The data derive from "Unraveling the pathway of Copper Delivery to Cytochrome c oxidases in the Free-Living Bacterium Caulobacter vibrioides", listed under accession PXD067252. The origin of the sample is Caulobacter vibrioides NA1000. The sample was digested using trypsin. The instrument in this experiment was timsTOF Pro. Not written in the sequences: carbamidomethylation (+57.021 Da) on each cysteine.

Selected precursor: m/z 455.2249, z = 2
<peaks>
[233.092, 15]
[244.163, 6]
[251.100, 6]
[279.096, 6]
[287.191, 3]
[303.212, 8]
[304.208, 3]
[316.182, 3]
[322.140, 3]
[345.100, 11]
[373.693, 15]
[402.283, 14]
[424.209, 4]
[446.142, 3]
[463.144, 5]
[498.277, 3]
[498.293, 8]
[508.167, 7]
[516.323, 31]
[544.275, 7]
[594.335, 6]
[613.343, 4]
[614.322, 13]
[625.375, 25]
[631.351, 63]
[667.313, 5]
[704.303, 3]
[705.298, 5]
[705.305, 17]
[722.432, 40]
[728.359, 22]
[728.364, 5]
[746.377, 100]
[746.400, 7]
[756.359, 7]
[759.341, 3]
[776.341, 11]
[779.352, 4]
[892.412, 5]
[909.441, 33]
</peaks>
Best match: YDDNVKR (99%)
Modified residues: none | Calculated mass: 908.4352 Da | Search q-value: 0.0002 | Protein: Aconitate hydratase (acnA, A0A0H3CE29) | Residues: 144-150
Assignments:
<peaks>
[233.092, 15] unknown
[244.163, 6] unknown
[251.100, 6] a2
[279.096, 6] b2
[287.191, 3] unknown
[303.212, 8] y2
[304.208, 3] unknown
[316.182, 3] y5^2
[322.140, 3] unknown
[345.100, 11] unknown
[373.693, 15] y6^2
[402.283, 14] y3
[424.209, 4] unknown
[446.142, 3] unknown
[463.144, 5] unknown
[498.277, 3] unknown
[498.293, 8] unknown
[508.167, 7] b4
[516.323, 31] y4
[544.275, 7] unknown
[594.335, 6] unknown
[613.343, 4] y5-H2O
[614.322, 13] y5-NH3
[625.375, 25] unknown
[631.351, 63] y5
[667.313, 5] unknown
[704.303, 3] unknown
[705.298, 5] unknown
[705.305, 17] unknown
[722.432, 40] unknown
[728.359, 22] unknown
[728.364, 5] y6-H2O
[746.377, 100] y6
[746.400, 7] unknown
[756.359, 7] unknown
[759.341, 3] unknown
[776.341, 11] unknown
[779.352, 4] unknown
[892.412, 5] unknown
[909.441, 33] precursor
</peaks>